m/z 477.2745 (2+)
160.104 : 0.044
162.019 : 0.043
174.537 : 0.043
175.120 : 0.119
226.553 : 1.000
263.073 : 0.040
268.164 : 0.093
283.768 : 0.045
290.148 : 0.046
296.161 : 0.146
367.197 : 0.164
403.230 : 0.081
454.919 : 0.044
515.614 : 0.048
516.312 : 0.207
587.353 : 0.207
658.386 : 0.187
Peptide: (-17.03)-QALAALIDR [weak, 50%]; or (-17.03)-QAIAALIDR [weak, 50%]
Neutral mass: 952.534 Da
Fragment assignments (best match):
175.120,y1
290.148,y2
403.230,y3
516.312,y4
587.353,y5
658.386,y6
296.161,b3
367.197,b4
268.164,a3

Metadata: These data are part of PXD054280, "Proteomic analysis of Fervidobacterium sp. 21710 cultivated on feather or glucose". Proteins extracted by bead-beating, short SDS-PAGE migration, single band excised, cysteines alkylated, trypsin digestion; peptides analysed on Orbitrap Exploris 480 in data-dependent mode; spectral counting. Experimental condition: organism: Fervidobacterium sp; strain: DSM 21710; genome: CP126500. The peptides come from proteins digested with trypsin. Acquisition was done on Orbitrap Exploris 480.